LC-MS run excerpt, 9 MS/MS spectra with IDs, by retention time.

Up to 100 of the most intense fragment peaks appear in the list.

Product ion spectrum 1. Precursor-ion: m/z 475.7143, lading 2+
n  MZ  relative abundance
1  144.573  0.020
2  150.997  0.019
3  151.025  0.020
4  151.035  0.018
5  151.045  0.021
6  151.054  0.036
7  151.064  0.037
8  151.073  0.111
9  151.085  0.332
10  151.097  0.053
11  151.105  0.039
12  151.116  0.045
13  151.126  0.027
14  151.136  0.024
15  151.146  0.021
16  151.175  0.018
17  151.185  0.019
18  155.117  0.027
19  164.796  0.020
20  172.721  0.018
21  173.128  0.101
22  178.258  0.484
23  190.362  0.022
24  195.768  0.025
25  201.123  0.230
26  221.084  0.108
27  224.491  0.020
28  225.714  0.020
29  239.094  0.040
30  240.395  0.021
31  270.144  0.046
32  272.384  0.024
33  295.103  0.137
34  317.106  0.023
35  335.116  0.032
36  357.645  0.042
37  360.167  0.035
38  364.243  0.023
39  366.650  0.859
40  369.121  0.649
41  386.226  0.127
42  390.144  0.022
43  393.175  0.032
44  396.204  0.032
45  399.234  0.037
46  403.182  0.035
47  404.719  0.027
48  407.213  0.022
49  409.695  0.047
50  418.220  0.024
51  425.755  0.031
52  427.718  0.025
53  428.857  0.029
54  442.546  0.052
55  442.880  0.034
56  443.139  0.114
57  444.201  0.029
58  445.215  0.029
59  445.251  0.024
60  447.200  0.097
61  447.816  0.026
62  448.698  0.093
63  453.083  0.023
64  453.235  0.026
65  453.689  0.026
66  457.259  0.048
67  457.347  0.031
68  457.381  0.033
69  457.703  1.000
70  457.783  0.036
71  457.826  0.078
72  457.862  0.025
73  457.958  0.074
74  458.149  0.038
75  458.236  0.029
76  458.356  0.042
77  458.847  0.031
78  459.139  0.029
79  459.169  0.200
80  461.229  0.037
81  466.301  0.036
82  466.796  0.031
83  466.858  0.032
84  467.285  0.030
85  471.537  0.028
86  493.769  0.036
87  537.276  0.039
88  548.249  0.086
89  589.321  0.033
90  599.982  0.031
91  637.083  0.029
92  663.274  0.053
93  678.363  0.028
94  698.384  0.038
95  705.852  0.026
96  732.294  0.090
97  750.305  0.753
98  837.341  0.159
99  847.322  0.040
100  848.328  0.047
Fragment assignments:
173.128,a2+
201.123,b2+
270.144,b3-H2O+
360.167,y3+
366.650,y7-H2O++
393.175,b8++
403.182,b4+
447.200,y4+
548.249,y5+
663.274,y6+
732.294,y7-H2O+
750.305,y7+
837.341,y8+
First choice: LSSDTSGHF
P(correct): 0.99
Share of listed intensity explained: 31%
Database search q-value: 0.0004
Protein: Annexin A6 (ANXA6, P08133)
Protein positions: 489-497
Neutral mass: 949.414 Da

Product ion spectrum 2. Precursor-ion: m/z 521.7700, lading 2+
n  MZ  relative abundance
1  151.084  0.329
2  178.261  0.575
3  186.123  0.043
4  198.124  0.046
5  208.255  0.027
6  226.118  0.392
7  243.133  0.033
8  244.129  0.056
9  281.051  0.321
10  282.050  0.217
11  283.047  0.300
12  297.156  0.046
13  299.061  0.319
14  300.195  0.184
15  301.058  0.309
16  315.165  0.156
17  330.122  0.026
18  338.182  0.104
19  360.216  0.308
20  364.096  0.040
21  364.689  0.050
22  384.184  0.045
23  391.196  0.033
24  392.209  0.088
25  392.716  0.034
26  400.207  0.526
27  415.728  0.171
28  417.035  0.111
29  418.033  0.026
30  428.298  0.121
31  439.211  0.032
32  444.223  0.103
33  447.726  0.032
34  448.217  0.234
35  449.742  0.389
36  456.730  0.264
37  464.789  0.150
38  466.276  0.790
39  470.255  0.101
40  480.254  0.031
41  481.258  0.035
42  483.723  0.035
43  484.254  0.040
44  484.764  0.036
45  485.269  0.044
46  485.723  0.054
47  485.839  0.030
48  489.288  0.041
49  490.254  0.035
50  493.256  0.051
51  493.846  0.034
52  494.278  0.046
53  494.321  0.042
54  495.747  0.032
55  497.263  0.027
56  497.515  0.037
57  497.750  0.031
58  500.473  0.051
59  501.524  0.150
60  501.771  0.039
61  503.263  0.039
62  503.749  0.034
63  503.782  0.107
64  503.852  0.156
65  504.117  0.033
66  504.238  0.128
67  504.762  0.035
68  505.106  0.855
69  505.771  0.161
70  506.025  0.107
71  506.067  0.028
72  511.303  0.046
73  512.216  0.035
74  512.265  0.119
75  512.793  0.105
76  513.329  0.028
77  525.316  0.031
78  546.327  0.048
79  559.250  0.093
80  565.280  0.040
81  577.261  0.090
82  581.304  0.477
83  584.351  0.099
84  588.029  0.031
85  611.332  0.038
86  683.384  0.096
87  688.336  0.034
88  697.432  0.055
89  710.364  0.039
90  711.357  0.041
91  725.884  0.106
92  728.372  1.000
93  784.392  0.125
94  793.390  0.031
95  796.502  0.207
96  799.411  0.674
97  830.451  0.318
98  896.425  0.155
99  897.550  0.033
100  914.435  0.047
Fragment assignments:
226.118,b3-H2O+
244.129,b3+
297.156,b4-H2O+
315.165,b4+
364.689,y5++
400.207,y6++
444.223,b5-H2O+
449.742,y7++
466.276,y3+
484.254,y8-H2O++
493.256,y8++
559.250,b6-H2O+
577.261,b6+
581.304,y4+
710.364,y5-H2O+
728.372,y5+
799.411,y6+
896.425,b8+
First choice: GSVAFDYRK
P(correct): 0.99
Share of listed intensity explained: 37%
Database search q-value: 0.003
Protein: Spectrin beta chain, non-erythrocytic 2 (SPTBN2, O15020)
Protein positions: 2283-2291
Neutral mass: 1041.525 Da

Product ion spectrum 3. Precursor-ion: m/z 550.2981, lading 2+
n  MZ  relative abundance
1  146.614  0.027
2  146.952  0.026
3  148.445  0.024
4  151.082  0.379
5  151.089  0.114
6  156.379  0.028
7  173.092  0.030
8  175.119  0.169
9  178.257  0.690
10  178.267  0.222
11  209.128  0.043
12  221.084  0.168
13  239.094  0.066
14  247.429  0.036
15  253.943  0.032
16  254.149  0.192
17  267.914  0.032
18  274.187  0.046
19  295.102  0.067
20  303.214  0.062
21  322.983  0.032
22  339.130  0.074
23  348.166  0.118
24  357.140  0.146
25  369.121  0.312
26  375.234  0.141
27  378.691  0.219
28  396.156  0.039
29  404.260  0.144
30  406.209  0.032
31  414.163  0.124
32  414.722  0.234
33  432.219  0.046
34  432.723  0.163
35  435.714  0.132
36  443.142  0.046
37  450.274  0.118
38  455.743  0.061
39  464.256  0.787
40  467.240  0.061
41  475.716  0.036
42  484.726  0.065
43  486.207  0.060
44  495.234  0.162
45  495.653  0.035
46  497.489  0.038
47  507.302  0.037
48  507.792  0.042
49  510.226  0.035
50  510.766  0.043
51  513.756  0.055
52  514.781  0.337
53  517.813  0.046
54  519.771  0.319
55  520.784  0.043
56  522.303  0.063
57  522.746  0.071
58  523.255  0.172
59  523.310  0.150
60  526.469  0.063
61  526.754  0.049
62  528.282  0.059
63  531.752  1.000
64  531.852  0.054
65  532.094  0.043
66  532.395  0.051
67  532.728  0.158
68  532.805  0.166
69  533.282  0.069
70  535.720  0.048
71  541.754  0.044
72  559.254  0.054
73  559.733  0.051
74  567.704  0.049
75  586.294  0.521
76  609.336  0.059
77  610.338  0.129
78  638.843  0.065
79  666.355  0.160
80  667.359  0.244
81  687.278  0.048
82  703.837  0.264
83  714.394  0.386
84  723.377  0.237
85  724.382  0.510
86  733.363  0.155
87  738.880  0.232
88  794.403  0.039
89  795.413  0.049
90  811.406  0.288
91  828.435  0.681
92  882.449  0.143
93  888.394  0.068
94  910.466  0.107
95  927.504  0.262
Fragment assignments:
173.092,b2+
175.119,y1+
254.149,b3-H2O+
303.214,y2+
404.260,y3+
406.209,y6-NH3++
414.722,y6++
455.743,y7-NH3++
464.256,y7++
514.781,y8++
714.394,y5+
811.406,y6-NH3+
828.435,y6+
927.504,y7+
First choice: ATVNYFTKR
P(correct): 0.99
Share of listed intensity explained: 26%
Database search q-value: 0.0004
Neutral mass: 1098.582 Da

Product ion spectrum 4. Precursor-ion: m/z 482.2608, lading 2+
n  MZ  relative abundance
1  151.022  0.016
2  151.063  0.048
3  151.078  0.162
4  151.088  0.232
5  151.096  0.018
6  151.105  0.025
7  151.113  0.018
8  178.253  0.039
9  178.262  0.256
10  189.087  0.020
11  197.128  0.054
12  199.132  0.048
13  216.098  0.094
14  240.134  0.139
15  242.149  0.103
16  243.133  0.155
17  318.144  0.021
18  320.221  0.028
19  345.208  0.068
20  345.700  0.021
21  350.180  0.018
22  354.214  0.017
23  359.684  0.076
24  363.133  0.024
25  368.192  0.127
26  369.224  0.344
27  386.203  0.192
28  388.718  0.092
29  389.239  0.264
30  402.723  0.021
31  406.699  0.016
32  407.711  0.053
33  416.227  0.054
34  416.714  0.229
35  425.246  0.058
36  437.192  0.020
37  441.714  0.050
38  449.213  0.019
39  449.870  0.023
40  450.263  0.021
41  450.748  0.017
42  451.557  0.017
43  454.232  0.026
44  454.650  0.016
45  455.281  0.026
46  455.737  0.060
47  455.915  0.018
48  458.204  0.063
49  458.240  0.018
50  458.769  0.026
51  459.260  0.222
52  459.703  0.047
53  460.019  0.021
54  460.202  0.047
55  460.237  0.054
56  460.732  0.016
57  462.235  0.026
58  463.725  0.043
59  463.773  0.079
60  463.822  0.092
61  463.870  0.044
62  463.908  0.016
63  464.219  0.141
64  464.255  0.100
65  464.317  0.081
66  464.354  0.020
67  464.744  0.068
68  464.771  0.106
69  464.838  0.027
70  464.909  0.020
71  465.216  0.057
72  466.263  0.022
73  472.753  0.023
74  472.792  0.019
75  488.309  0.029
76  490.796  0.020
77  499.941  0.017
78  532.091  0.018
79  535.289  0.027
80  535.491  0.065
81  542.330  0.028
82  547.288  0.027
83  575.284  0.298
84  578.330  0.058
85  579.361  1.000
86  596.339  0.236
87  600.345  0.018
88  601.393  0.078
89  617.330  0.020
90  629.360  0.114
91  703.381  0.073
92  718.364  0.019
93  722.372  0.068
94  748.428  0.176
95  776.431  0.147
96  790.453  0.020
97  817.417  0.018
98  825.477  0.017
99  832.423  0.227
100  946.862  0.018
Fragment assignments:
216.098,b2+
243.133,y2-H2O+
363.133,b3+
389.239,y3+
407.711,b7-H2O++
416.714,b7++
450.263,parent-CH4SO++
458.204,b4-H2O+
488.309,y4+
547.288,a5+
575.284,b5+
601.393,y5+
703.381,b6+
748.428,y6+
832.423,b7+
First choice: SQM[Oxidation]IVKEI
P(correct): 0.99
Share of listed intensity explained: 23%
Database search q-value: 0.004
Protein: DBF4-type zinc finger-containing protein 2 (ZDBF2, Q9HCK1)
Protein positions: 465-472
Neutral mass: 962.507 Da

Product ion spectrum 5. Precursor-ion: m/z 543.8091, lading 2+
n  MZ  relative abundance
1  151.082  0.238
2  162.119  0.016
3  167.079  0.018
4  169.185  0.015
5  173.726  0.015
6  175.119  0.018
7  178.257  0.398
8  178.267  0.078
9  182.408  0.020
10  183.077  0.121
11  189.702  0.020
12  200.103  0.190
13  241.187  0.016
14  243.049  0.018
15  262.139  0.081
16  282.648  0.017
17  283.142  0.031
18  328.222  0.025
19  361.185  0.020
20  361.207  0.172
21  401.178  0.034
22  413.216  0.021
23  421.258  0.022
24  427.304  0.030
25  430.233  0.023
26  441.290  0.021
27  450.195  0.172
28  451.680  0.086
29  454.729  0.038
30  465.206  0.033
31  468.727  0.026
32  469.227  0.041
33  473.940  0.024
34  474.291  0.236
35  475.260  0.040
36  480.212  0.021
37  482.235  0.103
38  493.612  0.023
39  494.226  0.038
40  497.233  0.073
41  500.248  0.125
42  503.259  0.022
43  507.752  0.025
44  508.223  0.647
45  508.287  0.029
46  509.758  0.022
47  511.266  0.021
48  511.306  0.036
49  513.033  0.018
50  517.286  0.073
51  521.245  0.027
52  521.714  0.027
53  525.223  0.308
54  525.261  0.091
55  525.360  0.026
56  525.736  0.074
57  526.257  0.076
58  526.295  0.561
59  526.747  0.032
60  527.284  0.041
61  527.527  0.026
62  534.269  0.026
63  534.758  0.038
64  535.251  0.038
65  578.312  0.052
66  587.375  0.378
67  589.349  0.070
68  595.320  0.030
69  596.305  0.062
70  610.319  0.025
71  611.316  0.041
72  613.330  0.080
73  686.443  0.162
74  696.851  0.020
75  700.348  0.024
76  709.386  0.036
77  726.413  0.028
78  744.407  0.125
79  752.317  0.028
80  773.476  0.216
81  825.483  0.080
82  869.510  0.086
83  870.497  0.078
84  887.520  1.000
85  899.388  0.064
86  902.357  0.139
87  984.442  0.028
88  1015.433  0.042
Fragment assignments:
183.077,b2-NH3+
200.103,b2+
262.139,y2+
361.207,y3+
401.178,b4+
474.291,y4+
482.235,b5-H2O+
500.248,b5+
508.287,y9++
587.375,y5+
595.320,b6-H2O+
596.305,b6-NH3+
613.330,b6+
686.443,y6+
709.386,b7-NH3+
726.413,b7+
773.476,y7+
825.483,b8+
869.510,y8-H2O+
870.497,y8-NH3+
887.520,y8+
First choice: AQNSVIIVDK
P(correct): 0.99
Share of listed intensity explained: 42%
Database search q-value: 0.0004
Protein: Transferrin receptor protein 1 (TFRC, P02786)
Protein positions: 196-205
Neutral mass: 1085.604 Da

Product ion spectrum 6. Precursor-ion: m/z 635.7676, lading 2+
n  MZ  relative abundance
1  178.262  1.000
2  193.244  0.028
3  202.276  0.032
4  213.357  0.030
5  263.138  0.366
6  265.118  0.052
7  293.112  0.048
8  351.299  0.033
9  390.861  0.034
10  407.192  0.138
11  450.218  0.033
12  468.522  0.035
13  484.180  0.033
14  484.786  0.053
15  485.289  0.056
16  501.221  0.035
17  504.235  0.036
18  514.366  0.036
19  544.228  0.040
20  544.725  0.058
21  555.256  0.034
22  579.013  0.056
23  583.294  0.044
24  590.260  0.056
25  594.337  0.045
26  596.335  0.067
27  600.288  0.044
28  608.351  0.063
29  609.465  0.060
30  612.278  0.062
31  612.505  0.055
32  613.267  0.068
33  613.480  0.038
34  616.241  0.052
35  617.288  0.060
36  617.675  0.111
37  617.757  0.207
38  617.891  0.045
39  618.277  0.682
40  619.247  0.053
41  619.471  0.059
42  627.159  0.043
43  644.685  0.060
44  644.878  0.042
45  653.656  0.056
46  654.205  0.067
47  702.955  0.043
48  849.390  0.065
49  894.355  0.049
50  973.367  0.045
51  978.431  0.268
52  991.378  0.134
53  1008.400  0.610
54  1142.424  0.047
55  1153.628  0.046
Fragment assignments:
263.138,y2+
265.118,a2+
293.112,b2+
544.228,b9-H2O++
544.725,b9-NH3++
849.390,y7+
894.355,b7+
978.431,y8+
991.378,b8-NH3+
1008.400,b8+
First choice: YEENSRDNPF
P(correct): 0.90
Share of listed intensity explained: 30%
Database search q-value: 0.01
Protein: Secretogranin-2 (SCG2, P13521)
Protein positions: 170-179
Neutral mass: 1269.521 Da

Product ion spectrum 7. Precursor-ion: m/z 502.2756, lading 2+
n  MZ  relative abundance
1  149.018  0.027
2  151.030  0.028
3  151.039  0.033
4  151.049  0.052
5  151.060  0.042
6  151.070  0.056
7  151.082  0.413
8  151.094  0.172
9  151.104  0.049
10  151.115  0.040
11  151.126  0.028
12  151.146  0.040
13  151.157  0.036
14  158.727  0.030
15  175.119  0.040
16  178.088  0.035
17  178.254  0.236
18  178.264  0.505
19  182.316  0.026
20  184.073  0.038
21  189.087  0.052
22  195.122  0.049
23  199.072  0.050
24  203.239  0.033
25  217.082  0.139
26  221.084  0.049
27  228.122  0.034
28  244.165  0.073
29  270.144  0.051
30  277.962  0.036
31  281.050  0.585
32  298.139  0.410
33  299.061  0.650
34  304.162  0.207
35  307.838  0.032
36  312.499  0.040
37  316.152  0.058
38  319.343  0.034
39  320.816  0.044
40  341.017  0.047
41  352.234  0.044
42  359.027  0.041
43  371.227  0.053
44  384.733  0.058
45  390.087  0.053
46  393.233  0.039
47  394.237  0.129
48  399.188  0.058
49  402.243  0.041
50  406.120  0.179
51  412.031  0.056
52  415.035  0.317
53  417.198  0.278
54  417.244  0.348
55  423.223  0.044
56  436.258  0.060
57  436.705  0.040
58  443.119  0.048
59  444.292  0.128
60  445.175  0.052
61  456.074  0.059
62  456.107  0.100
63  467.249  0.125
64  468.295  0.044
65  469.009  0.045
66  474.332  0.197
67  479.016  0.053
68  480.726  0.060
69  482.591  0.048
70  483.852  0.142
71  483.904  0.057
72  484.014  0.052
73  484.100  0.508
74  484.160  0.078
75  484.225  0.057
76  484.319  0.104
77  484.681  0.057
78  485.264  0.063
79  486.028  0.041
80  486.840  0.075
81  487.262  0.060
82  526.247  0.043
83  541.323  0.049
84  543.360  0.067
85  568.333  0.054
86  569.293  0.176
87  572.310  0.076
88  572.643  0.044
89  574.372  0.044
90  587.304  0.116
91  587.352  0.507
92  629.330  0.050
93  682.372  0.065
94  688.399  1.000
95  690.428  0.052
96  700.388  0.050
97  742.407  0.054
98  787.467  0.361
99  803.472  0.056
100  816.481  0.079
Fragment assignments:
175.119,y1+
189.087,a2+
199.072,b2-H2O+
217.082,b2+
298.139,b3-H2O+
304.162,y2+
316.152,b3+
371.227,internal VTGL
394.237,y7++
399.188,b4-H2O+
417.198,b4+
417.244,y3+
569.293,b6-H2O+
587.304,b6+
587.352,y5+
682.372,b7-H2O+
688.399,y6+
700.388,b7+
787.467,y7+
First choice: DTVTGLLER
P(correct): 0.99
Share of listed intensity explained: 35%
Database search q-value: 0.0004
Protein: Nucleolar protein 11 (NOL11, Q9H8H0)
Protein positions: 435-443
Neutral mass: 1002.537 Da

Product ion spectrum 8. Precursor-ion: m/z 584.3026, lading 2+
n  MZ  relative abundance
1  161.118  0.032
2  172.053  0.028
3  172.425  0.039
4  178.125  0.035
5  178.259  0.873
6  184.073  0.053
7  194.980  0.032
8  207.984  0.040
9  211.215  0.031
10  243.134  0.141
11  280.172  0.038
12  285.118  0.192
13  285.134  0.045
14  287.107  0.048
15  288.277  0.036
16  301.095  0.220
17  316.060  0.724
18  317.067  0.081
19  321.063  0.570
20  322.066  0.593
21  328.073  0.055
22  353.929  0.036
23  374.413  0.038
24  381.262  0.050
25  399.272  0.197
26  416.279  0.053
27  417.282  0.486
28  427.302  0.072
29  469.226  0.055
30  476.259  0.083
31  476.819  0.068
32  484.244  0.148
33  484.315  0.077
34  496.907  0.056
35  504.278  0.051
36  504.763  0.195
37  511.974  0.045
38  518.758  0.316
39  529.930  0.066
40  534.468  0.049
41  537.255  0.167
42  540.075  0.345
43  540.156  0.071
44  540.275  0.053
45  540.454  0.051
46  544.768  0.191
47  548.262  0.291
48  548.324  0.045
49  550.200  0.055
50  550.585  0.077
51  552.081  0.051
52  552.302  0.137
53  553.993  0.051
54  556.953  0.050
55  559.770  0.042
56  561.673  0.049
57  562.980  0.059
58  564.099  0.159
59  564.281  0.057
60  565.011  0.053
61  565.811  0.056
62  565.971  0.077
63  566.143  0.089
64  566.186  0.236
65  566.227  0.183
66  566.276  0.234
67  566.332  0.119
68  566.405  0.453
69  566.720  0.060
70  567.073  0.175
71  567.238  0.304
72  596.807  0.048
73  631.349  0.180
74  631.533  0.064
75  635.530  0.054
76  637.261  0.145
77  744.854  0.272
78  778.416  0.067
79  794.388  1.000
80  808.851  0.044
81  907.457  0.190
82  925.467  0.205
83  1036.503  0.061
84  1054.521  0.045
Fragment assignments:
243.134,b2+
484.315,b4+
518.758,b8++
537.255,y4+
552.302,parent-CH4SO++
631.349,b5+
778.416,b6+
907.457,b7+
925.467,y7+
1036.503,b8+
1054.521,y8+
First choice: LEKLM[Oxidation]FEEL
P(correct): 0.90
Share of listed intensity explained: 13%
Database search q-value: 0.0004
Protein: RNA-splicing ligase RtcB homolog (RTCB, Q9Y3I0)
Protein positions: 42-50
Neutral mass: 1166.591 Da

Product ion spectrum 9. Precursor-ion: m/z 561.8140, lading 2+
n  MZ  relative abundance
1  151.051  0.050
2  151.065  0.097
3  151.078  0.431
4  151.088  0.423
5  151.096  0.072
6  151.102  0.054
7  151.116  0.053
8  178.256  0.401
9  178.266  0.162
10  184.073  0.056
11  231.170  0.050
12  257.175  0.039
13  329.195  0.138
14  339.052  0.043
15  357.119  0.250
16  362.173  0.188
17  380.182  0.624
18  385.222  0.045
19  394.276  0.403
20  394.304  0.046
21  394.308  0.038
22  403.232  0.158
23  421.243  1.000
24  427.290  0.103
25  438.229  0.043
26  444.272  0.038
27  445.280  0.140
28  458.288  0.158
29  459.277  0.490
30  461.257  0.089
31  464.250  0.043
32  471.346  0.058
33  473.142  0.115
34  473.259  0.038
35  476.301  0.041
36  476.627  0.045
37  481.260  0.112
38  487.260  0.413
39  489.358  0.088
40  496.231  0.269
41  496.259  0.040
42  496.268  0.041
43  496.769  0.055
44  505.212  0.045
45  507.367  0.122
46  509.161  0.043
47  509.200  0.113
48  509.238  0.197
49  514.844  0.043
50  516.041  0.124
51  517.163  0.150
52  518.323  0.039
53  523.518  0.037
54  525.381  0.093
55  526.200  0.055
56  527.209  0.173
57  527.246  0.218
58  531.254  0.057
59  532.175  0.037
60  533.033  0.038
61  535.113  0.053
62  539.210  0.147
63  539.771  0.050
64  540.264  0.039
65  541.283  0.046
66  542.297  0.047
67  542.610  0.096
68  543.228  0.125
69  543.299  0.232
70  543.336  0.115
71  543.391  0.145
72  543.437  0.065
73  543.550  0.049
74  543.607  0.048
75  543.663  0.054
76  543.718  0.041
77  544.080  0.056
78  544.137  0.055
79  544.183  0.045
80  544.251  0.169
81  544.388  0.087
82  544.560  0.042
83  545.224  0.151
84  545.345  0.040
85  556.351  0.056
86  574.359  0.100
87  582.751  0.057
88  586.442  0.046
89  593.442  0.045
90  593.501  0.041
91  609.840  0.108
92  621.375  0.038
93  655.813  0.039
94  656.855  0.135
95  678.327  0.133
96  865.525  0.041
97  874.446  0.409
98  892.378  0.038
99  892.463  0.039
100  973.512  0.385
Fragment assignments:
231.170,y2+
427.290,y4+
487.260,b8-H2O++
496.268,b8++
531.254,b4-H2O+
574.359,y5+
678.327,b5-H2O+
865.525,y7+
874.446,b7-H2O+
892.463,b7+
973.512,b8-H2O+
First choice: EQYKFPVVI
P(correct): 0.90
Share of listed intensity explained: 14%
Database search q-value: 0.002
Protein: dTDP-D-glucose 4,6-dehydratase (TGDS, O95455)
Protein positions: 182-190
Neutral mass: 1121.613 Da

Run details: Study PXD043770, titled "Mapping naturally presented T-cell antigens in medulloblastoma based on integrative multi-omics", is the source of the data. Taxon: Homo sapiens. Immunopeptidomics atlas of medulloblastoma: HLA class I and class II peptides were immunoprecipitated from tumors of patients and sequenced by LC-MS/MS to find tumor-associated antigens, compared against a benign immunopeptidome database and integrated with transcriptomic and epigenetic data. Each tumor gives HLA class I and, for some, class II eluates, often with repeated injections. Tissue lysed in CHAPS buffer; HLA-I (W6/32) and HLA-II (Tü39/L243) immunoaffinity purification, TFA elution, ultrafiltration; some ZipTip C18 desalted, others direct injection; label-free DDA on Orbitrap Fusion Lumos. Conditions of this sample: material: brain tumor tissue; clinical group: medulloblastoma; extract: HLA class I immunoprecipitation (W6/32). Protease: none. Instrument and fragmentation method: Orbitrap Fusion Lumos, CID.